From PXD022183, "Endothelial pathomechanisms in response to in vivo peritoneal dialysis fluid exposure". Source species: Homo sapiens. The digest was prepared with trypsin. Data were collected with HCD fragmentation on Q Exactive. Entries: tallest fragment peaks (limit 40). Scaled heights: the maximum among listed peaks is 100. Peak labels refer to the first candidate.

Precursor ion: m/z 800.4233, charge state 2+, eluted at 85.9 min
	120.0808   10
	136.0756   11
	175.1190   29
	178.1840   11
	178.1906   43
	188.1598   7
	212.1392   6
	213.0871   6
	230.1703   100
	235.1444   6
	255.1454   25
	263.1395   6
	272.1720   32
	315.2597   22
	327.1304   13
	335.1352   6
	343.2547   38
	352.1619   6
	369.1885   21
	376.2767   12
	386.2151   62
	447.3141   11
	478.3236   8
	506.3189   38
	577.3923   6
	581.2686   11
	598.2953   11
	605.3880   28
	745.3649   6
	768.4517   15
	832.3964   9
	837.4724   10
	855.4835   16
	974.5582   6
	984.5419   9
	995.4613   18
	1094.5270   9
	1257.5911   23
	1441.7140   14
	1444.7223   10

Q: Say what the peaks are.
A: 175.1190 = y1 +R, 272.1720 = y2 +P, 386.2151 = y3 +N, 598.2953 = y5 +PD, 745.3649 = y6 +F, 832.3964 = y7 +S, 995.4613 = y8 +Y, 1094.5270 = y9 +V, 1257.5911 = y10 +Y, 343.2547 = b1 +[TMT6plex]-I, 506.3189 = b2 +Y, 605.3880 = b3 +V, 768.4517 = b4 +Y, 855.4835 = b5 +S, 255.1454 = y2-NH3, 369.1885 = y3-NH3, 581.2686 = y5-NH3, 837.4724 = b5-H2O, 984.5419 = b6-H2O, 315.2597 = a1, 478.3236 = a2, 577.3923 = a3, 213.0871 = int(PD), 235.1444 = int(YV-CO), 263.1395 = int(YV), 327.1304 = int(PDN), 120.0808 = immonium F, 136.0756 = immonium Y, 230.1703 = whole tag

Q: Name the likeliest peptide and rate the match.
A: [TMT6plex]-IYVYSFPDNPR
Probability correct: 99%
Runners-up: -

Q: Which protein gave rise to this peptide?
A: WD repeat domain phosphoinositide-interacting protein 4 (WDR45, Q9Y484), residues 123 to 133.

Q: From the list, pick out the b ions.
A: b1, b2, b3, b4 and b5.

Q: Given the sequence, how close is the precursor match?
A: +1.5 ppm, based on a calculated m/z of 800.4221.